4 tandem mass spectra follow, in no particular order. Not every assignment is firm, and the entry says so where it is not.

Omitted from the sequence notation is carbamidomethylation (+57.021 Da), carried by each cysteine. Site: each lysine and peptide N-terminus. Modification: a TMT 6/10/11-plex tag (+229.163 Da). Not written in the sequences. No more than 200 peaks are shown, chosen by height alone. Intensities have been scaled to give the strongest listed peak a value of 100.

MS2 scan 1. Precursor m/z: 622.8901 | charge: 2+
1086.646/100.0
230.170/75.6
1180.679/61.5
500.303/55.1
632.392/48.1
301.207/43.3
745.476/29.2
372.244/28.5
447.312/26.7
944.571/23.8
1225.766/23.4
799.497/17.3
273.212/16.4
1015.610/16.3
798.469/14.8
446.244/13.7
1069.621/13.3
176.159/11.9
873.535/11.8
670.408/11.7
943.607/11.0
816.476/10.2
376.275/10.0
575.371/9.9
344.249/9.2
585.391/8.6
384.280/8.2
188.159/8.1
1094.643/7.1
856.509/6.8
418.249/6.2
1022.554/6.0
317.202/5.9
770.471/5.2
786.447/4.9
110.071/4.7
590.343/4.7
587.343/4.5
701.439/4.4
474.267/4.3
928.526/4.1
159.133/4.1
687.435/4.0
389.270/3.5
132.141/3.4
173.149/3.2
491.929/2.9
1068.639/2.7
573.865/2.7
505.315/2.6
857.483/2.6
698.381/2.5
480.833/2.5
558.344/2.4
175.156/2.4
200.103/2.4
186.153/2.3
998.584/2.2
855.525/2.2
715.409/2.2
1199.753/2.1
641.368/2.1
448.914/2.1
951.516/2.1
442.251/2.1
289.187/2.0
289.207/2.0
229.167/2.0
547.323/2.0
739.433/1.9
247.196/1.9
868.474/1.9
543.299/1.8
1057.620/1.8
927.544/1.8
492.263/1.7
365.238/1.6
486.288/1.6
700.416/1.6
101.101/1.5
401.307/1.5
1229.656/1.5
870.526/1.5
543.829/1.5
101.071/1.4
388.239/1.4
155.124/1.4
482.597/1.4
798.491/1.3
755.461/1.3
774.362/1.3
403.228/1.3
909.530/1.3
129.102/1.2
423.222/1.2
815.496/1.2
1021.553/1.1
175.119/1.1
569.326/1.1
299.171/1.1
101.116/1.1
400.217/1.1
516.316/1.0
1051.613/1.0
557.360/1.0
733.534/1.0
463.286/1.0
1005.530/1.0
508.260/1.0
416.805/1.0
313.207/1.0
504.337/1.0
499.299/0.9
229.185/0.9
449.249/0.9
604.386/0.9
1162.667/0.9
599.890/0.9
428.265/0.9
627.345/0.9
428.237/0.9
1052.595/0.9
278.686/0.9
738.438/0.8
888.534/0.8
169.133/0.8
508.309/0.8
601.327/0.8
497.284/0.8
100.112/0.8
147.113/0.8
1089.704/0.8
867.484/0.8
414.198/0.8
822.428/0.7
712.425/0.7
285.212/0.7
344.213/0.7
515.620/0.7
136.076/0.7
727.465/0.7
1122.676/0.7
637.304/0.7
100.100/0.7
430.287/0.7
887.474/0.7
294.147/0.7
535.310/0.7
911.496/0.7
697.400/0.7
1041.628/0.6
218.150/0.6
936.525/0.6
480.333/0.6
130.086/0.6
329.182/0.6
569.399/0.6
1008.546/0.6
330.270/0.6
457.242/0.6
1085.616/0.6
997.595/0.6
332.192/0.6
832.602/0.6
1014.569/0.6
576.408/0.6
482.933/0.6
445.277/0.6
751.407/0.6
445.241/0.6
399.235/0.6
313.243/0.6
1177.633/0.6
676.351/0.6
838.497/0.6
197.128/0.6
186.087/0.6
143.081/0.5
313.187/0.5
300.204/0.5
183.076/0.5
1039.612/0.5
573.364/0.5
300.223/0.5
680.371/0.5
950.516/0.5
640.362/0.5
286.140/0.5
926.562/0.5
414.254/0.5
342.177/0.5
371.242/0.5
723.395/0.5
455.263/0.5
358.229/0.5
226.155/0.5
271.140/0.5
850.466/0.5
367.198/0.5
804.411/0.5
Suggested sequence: no peptide assigned

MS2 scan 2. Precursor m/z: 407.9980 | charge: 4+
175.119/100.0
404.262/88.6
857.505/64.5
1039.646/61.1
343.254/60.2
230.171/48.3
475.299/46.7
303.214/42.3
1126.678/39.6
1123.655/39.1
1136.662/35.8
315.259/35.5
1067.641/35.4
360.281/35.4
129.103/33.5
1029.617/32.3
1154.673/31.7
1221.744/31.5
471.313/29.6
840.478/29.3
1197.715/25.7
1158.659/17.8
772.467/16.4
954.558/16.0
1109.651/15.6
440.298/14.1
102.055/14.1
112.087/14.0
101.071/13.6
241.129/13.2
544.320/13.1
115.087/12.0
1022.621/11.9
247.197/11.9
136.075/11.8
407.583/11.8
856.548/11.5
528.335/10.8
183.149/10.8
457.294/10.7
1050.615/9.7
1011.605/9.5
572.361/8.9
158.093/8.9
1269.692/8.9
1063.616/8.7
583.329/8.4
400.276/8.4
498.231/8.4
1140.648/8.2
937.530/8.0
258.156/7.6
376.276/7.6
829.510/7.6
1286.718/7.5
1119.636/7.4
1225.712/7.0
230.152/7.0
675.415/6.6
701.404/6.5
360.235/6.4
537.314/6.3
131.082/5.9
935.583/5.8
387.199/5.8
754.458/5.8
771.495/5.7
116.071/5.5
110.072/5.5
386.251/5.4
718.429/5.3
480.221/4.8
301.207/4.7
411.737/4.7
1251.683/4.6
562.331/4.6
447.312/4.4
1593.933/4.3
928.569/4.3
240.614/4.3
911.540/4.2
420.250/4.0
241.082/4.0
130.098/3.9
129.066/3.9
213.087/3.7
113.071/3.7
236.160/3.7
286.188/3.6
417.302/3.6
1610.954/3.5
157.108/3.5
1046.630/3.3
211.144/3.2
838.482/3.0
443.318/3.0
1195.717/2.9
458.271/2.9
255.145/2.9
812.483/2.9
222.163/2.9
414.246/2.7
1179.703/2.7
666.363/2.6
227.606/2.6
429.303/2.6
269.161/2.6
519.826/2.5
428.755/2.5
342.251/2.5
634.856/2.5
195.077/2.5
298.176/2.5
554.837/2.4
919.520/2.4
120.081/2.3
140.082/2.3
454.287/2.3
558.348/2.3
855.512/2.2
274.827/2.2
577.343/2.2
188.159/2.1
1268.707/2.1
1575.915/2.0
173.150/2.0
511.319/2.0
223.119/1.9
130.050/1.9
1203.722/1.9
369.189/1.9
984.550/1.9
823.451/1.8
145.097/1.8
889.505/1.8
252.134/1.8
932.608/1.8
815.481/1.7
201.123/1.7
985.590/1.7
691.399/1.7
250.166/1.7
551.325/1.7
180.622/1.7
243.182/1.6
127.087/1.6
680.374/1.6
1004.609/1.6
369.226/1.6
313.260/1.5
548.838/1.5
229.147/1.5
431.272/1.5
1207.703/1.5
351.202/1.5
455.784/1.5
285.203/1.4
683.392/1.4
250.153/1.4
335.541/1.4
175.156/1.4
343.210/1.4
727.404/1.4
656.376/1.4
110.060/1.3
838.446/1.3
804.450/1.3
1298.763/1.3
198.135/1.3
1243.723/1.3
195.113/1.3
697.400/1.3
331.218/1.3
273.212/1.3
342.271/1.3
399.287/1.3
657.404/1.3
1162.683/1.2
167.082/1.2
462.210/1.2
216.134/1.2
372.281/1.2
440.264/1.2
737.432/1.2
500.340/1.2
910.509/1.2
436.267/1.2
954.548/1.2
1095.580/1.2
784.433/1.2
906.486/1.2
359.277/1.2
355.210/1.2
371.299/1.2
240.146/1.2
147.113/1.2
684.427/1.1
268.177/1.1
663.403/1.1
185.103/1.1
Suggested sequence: no reliable match

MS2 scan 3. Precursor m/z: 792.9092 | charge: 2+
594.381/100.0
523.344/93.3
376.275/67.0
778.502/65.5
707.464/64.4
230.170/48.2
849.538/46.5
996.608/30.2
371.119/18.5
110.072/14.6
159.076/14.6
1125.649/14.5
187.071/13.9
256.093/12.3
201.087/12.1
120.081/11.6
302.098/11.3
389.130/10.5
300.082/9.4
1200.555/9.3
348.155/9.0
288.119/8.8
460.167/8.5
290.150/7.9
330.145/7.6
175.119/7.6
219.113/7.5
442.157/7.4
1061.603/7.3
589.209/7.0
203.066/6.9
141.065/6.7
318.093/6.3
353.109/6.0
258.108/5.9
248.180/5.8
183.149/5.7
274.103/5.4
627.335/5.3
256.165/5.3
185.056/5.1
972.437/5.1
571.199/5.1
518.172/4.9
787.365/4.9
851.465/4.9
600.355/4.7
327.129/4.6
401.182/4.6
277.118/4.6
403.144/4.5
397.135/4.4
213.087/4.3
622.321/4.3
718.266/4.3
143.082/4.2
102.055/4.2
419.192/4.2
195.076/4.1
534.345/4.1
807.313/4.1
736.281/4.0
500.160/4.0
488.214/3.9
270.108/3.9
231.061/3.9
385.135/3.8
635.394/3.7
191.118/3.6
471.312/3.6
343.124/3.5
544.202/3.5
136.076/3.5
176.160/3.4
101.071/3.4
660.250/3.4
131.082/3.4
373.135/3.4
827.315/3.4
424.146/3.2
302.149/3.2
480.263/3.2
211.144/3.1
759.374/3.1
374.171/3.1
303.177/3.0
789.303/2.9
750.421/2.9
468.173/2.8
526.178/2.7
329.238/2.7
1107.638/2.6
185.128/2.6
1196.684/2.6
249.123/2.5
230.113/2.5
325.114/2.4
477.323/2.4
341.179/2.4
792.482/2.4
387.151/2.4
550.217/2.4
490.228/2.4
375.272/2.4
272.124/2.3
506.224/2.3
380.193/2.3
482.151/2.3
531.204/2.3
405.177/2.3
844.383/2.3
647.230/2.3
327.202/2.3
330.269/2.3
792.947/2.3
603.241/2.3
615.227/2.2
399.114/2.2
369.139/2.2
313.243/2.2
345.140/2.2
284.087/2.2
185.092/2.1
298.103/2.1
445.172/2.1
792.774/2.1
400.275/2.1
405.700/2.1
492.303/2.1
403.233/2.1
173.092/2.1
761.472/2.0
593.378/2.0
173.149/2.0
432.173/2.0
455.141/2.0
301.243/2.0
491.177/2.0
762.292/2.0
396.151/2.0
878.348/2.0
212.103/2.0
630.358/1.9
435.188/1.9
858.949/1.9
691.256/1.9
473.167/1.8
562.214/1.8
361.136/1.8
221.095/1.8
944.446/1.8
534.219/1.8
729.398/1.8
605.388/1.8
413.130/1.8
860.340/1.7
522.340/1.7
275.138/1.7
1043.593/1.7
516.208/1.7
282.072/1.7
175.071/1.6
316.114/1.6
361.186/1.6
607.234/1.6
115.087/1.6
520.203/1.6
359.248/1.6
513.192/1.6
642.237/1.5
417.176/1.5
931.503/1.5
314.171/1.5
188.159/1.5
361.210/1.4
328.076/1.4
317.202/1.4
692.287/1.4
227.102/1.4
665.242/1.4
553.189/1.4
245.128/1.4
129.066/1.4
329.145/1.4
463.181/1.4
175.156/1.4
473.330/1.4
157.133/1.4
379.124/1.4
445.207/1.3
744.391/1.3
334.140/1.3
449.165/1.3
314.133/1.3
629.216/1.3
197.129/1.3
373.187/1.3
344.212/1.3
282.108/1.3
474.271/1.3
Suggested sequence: none found

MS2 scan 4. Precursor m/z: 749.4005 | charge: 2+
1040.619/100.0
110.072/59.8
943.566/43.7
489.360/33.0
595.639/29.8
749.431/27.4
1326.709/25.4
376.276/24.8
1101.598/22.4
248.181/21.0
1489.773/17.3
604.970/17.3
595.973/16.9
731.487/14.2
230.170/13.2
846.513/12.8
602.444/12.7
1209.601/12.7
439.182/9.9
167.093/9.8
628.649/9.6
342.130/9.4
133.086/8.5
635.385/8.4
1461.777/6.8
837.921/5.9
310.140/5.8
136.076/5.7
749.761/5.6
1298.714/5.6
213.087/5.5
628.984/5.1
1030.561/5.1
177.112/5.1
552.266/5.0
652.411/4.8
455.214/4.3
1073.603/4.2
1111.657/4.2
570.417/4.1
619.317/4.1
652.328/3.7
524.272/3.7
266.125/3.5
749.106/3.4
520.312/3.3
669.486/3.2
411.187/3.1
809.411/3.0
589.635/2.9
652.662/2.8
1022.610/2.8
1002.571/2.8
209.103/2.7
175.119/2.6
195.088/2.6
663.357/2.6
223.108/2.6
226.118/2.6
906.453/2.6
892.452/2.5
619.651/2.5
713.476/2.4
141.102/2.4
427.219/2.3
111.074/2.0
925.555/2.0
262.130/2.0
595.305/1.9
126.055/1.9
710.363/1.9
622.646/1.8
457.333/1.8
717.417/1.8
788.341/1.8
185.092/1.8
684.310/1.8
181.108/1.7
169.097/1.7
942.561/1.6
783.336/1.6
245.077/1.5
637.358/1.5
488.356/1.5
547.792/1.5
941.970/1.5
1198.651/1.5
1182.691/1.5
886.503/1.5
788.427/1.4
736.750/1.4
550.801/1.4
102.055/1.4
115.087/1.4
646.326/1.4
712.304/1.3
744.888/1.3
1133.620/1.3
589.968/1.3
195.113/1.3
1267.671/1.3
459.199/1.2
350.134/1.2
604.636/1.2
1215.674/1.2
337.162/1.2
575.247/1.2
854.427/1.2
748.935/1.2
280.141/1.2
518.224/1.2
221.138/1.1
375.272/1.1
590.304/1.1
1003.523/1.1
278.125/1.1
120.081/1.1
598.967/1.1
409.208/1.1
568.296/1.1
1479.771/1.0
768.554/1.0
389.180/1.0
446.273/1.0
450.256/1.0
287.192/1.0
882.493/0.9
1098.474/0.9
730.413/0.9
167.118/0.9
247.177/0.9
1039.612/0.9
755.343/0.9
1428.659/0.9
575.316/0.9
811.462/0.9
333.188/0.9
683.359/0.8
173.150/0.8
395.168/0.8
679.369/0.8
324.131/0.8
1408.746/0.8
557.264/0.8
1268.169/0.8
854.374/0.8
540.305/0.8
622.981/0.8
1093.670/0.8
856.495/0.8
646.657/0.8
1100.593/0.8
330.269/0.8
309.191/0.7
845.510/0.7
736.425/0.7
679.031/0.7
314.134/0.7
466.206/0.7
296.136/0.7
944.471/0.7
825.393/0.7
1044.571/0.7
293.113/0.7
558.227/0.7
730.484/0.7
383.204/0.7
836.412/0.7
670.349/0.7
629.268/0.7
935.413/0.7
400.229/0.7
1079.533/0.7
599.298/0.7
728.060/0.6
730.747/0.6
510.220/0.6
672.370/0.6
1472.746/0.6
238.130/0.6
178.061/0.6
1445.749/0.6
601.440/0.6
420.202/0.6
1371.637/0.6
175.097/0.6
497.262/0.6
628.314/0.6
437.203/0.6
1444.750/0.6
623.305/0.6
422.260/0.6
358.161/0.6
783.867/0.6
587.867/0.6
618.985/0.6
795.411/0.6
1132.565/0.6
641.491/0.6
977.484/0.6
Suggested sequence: no peptide assigned

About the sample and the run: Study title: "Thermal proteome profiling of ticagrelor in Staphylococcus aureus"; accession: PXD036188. Species: Staphylococcus aureus. Enzyme: trypsin. Instrument = Q Exactive.